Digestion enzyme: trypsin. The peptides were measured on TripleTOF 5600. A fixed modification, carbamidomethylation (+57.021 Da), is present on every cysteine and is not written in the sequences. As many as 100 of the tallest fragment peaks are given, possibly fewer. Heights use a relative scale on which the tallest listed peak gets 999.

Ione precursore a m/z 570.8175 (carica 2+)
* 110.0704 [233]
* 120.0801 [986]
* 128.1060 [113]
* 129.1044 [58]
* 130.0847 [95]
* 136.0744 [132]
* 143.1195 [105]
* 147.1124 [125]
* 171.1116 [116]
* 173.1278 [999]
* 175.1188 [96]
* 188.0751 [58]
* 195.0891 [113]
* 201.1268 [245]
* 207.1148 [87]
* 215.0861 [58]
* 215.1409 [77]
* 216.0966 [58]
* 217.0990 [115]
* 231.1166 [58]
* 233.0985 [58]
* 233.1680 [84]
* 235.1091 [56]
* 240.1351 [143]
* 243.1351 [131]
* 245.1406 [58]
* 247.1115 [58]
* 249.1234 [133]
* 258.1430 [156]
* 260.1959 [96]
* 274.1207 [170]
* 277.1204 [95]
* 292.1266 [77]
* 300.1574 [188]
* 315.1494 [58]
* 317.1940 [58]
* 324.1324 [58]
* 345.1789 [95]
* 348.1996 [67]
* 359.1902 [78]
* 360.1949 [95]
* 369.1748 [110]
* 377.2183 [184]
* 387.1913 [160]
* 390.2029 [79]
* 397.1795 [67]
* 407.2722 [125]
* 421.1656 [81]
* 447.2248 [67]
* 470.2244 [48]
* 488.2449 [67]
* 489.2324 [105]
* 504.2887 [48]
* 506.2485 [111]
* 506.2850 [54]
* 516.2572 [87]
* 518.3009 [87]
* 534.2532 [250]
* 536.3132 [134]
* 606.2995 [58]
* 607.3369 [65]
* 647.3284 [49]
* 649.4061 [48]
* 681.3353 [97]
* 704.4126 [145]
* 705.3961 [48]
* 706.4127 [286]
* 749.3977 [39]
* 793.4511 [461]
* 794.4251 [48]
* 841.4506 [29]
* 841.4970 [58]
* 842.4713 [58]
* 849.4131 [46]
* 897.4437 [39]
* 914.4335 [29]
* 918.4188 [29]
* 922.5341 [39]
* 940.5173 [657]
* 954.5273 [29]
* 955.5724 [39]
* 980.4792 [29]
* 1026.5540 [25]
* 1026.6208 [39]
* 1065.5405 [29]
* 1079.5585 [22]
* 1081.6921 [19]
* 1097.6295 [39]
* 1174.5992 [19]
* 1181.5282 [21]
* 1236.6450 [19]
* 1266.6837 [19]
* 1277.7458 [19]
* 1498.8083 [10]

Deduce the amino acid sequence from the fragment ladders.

With a charge of 2+, the precursor at m/z 570.8175 amounts to 1139.620 Da as a neutral molecule.

y series, read from the C-terminus, beginning at water plus a proton (19.018):
y1 147.1124: +128.0946 = K
y2 260.1959: +113.0835 = L/I
y3 407.2722: +147.0763 = F
y4 536.3132: +129.0410 = E
y5 649.4061: +113.0929 = L/I
y6 706.4127: +57.0066 = G
y7 793.4511: +87.0384 = S
y8 940.5173: +147.0662 = F
How far from the last y ion to MH+? 200.11 = possibly L/I + S, or T + V (order not shown)

Reading the b ions from the N-terminus, with a proton (1.007) as the start:
b2 201.1268: +200.1195 = possibly L/I + S, or T + V (order not shown)
b3 348.1996: +147.0728 = F

Combined: <200.1195>FSGLEFLK. These steps give only the mass of each gap. Read L as L or I.

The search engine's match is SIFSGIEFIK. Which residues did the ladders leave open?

The gap of 200.1195 is SI, calculated 200.116.
The whole peptide comes to 1139.623 Da, against 1139.620 measured.

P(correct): 0.99
Fragment matches: imm. F at 120.0801, y(1)-H2O at 129.1044, y(1)-NH3 at 130.0847, y(1) at 147.1124, a(2) at 173.1278, b(2) at 201.1268, FS-CO internal at 207.1148, IE-CO internal at 215.1409, FS-H2O internal at 217.0990, FS internal at 235.1091, IE internal at 243.1351, EF-CO internal at 249.1234, y(2) at 260.1959, EF internal at 277.1204, GIE internal at 300.1574, b(3) at 348.1996, SGIE internal at 387.1913, IEF internal at 390.2029, y(3) at 407.2722, GIEF internal at 447.2248, y(4)-H2O at 518.3009, y(4) at 536.3132, y(5) at 649.4061, y(6) at 706.4127, y(7) at 793.4511, y(8) at 940.5173